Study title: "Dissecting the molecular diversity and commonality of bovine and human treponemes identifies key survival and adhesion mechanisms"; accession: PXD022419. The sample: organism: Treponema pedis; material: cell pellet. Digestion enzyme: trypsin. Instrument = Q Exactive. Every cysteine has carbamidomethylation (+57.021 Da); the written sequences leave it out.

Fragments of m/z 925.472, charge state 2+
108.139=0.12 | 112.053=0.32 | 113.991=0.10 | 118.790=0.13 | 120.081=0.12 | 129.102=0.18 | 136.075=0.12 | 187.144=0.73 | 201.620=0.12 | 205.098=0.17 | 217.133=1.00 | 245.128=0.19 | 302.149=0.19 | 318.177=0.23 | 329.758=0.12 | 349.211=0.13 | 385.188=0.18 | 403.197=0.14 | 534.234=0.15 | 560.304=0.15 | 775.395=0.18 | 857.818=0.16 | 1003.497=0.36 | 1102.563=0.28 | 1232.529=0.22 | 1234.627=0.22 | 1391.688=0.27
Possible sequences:
1) TLPFGTMVEVTNLENGK - 90%
PTMs: none | Formula: C81H132N20O27S | Calculated mass: 1848.9292 Da | Intensity explained: 45% | Bonds covered: 6 of 16 | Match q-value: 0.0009 | Order taken from the database: T1-F4, G5-M7, E9-V10, T11-N12, L13-E14, N15-K17
Marked peaks: 120.081: immonium F; 129.102: y1-H2O; 187.144: a2; 302.149: PFG internal; 318.177: y3; 403.197: PFGT internal; 560.304: y5; 775.395: y7; 1003.497: y9; 1102.563: y10; 1391.688: y13